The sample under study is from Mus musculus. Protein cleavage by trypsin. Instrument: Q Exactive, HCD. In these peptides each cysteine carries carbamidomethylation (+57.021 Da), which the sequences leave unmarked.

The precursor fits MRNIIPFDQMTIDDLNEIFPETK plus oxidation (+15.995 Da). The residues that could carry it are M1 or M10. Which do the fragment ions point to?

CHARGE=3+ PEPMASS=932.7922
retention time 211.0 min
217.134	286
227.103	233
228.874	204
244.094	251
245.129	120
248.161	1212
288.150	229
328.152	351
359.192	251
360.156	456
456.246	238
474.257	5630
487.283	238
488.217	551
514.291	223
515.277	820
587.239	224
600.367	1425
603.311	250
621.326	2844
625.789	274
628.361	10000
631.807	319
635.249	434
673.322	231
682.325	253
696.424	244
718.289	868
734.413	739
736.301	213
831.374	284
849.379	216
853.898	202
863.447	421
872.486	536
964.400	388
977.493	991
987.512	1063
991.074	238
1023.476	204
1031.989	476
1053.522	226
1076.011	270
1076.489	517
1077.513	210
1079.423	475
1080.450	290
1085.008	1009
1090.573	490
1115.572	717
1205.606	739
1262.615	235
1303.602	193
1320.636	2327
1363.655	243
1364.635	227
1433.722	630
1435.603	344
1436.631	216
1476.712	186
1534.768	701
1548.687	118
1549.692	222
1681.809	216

So it is M10: MRNIIPFDQM(ox)TIDDLNEIFPETK. b5 at 628.361, b8 at 987.512 and y18^2+ at 1085.008: consistent with M10, not with M1.

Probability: 0.99
Annotation: y2 248.16 | y4 474.26 | y5 621.33 | y6 734.41 | y7 863.45 | y8 977.49 | y9 1090.57 | y10 1205.61 | y10^2+ 603.31 | y11 1320.64 | y12 1433.72 | y13 1534.77 | y14 1681.81 | y18^2+ 1085.01 | b2 288.15 | b4 515.28 | b5 628.36 | b7 872.49 | b8 987.51 | b9 1115.57 | b10 1262.62 | b10^2+ 631.81 | b11 1363.66 | b11^2+ 682.33 | b14^2+ 853.90 | b17^2+ 1031.99 | y3-18 359.19 | y4-18 456.25 | y11-17 1303.60 | y18-18^2+ 1076.01 | y18-17^2+ 1076.49 | b11-18^2+ 673.32 | b17-17^2+ 1023.48 | a4 487.28 | a5 600.37 | int(PF-28) 217.13 | int(PE) 227.10 | int(DQ) 244.09 | int(PF) 245.13 | int(PET) 328.15 | int(PFD) 360.16 | int(PFDQ) 488.22 | int(PFDQM(ox)) 635.25 | int(PFDQM(ox)T) 736.30